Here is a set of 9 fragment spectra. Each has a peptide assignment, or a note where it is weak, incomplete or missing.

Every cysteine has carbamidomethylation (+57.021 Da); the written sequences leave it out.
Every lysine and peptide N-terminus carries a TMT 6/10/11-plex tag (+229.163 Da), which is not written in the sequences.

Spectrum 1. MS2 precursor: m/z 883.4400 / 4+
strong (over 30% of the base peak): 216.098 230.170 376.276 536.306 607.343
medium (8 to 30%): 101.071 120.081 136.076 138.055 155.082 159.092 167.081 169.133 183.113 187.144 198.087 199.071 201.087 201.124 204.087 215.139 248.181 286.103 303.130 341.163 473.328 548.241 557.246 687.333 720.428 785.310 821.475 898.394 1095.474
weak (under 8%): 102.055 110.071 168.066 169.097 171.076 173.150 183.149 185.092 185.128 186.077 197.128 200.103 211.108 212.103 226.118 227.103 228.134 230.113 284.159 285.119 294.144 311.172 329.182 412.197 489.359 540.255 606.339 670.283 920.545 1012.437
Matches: unidentified

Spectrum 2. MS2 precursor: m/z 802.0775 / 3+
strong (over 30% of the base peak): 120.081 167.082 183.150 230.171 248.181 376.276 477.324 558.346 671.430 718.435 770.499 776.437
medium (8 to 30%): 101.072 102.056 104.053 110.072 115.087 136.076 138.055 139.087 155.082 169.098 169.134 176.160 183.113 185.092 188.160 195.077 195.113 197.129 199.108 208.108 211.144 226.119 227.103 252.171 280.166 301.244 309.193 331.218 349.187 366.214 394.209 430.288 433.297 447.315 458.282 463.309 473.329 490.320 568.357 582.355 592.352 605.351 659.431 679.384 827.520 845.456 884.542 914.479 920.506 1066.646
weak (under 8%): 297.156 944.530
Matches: no confident match

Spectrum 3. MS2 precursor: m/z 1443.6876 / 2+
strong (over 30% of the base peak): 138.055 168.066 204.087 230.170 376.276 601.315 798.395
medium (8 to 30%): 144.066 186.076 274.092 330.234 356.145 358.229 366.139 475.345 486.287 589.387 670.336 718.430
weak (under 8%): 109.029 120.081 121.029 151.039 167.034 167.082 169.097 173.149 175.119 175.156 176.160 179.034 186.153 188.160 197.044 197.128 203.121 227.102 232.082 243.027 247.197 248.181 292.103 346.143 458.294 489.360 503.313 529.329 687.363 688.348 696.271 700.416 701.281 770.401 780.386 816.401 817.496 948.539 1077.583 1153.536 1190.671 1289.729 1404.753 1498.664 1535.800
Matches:
- QQDS[+79.9663]QPEEVMDVLEMVENVK isolated at M+1, 99%
Annotated peaks: 227.102 int. PE | 230.170 tag ion | 330.234 a1 | 346.143 int. VMD | 356.145 int. PEE | 358.229 b1 | 376.276 y1 | 458.294 a2 | 475.345 y2 | 486.287 b2 | 589.387 y3 | 601.315 b3 | 670.336 b4-H3PO4 | 700.416 y4-H2O | 701.281 int. PEEVMD | 718.430 y4 | 798.395 b5-H3PO4 | 817.496 y5 | 948.539 y6 | 1077.583 y7 | 1153.536 b8-H3PO4 | 1190.671 y8 | 1289.729 y9 | 1404.753 y10 | 1498.664 b11-H3PO4 | 1535.800 y11

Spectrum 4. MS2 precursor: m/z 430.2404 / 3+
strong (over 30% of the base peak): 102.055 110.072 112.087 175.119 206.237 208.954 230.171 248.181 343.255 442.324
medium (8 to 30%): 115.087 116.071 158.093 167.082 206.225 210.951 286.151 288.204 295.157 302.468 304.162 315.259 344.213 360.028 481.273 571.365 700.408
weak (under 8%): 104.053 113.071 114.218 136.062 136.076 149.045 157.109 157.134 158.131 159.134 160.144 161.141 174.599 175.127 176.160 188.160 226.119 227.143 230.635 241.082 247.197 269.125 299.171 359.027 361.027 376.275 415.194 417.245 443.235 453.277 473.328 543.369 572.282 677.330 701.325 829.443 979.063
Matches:
- IVEEERER, 99%
Annotated peaks: 102.055 imm. E | 112.087 imm. R-NH3 | 157.109 y1-H2O | 158.093 y1-NH3 | 175.119 y1 | 230.171 tag ion | 230.635 y3++ | 286.151 y2-H2O | 295.157 y4++ | 304.162 y2 | 315.259 a1 | 343.255 b1 | 415.194 y6-H2O++ | 442.324 b2 | 443.235 y3-NH3 | 543.369 a3 | 571.365 b3 | 572.282 y4-NH3 | 700.408 b4 | 701.325 y5-NH3

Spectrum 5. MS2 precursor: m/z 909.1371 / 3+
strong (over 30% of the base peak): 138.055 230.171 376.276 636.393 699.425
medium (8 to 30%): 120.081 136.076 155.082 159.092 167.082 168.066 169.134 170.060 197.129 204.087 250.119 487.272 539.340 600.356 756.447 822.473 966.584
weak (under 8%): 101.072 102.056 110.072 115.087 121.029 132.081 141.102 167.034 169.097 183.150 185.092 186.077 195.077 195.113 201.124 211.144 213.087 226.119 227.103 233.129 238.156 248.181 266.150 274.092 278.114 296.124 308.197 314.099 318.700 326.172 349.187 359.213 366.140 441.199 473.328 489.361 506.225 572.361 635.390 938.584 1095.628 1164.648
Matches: no reliable match

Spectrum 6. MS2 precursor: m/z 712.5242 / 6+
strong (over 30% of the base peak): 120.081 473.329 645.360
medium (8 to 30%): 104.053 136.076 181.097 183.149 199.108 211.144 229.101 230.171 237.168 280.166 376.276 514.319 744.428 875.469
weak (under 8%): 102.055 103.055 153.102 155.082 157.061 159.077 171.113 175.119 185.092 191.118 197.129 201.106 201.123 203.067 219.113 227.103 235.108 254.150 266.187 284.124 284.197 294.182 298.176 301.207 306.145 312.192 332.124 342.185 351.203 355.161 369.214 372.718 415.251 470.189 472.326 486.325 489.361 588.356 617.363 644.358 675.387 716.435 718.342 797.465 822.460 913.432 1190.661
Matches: not identified

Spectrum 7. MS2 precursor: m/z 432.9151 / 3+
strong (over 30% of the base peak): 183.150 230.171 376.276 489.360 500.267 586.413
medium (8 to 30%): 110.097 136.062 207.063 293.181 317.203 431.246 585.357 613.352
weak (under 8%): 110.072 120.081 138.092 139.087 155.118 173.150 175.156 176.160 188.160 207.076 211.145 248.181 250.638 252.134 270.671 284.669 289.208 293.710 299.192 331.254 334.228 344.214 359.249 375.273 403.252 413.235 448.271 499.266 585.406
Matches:
- SNS[+79.9663]LPIK, 99%
Annotated peaks: 183.150 int. LP-CO | 211.145 int. LP | 230.171 tag ion | 289.208 a1 | 293.710 y3++ | 317.203 b1 | 359.249 y1-NH3 | 376.276 y1 | 403.252 a2 | 413.235 b2-H2O | 431.246 b2 | 489.360 y2 | 500.267 b3-H3PO4 | 586.413 y3 | 613.352 b4-H3PO4

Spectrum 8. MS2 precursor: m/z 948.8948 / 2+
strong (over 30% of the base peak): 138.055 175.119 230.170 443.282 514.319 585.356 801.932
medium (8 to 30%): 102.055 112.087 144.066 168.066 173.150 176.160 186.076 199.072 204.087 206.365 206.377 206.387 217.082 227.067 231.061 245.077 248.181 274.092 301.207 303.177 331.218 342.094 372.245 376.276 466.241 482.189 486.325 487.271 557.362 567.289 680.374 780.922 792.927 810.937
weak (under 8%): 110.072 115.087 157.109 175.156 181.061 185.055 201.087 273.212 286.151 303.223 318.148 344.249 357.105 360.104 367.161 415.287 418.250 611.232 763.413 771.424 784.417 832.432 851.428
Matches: not identified

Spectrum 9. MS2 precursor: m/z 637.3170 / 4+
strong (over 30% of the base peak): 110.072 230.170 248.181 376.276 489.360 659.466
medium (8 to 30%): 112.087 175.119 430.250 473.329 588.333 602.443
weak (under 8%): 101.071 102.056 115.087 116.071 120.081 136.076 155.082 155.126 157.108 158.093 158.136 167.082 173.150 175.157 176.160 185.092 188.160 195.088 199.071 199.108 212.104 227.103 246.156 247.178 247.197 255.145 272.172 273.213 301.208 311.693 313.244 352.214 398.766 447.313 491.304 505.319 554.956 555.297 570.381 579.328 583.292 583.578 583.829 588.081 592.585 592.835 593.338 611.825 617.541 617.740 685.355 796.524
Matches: none found

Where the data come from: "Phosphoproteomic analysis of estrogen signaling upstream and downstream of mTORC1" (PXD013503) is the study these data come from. Species sampled: Homo sapiens. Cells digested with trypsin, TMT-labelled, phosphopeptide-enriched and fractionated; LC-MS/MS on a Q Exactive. Acquisition instrument: Q Exactive.